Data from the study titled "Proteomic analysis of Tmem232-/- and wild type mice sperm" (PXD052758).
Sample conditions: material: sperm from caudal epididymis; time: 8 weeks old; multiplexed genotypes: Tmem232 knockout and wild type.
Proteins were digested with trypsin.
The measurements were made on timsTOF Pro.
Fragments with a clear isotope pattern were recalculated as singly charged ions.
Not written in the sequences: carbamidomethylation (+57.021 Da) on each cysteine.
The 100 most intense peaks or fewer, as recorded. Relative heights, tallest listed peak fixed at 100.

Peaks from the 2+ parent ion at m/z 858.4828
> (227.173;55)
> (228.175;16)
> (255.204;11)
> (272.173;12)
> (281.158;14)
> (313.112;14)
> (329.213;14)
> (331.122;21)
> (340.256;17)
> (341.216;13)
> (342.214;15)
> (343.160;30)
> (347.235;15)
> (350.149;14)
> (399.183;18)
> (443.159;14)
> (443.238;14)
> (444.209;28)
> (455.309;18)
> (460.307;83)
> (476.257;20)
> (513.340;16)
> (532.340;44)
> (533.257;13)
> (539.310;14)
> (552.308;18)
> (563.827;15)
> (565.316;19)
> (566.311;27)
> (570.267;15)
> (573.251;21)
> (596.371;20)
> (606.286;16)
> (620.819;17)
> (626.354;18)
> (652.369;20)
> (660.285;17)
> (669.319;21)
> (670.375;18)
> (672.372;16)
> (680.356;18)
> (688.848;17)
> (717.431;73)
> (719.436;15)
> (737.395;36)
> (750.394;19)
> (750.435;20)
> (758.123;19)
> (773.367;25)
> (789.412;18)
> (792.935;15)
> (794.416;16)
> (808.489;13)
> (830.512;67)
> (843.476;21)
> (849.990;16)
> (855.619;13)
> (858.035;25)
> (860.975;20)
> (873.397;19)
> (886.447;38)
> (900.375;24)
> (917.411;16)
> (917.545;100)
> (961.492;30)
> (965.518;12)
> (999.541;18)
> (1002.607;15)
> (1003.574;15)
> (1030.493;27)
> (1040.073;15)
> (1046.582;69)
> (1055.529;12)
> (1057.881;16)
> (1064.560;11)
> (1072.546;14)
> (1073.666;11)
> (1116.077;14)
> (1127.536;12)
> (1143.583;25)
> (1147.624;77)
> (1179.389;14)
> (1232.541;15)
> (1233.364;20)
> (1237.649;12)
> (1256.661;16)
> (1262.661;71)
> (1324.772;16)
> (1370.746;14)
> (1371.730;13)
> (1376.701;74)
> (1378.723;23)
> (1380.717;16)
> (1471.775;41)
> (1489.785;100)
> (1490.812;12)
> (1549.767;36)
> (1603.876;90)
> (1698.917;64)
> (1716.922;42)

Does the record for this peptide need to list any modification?
No modifications to list.

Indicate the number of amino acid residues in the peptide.
The peptide is 15 residues long.

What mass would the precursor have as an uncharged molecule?
Neutral mass: 1714.951 Da; formula: (m/z − 1.00728) × 2.

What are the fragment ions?
ion	m/z
y13	1489.785
y8	917.545
y4	460.307
y10	1147.624
y12	1376.701
y6	717.431
y11	1262.661
y9	1046.582
y7	830.512
b2	227.173
y13-H2O	1471.775
b8	886.447
internal-IND	343.160
internal-INDT	444.209
internal-NDT	331.122
b6-H2O	652.369
y10-H2O(2+)	565.316
y12-NH3(2+)	680.356
b6	670.375
b5-NH3	552.308
b9	999.541
b3	340.256
y12(2+)	688.848
b11	1256.661
b2 isotope	228.175
y5-H2O	513.340
y14-H2O(2+)	792.935
y3	347.235
internal-NDT-H2O	313.112
y3-H2O	329.213
internal-LIN	341.216

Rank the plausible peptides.
ILINDTESLWALLSK
Match confidence: almost certain

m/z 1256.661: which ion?
m/z 1256.661 is labelled b11, which refers to the first 11 residues (ILINDTESLWA), charge 1+.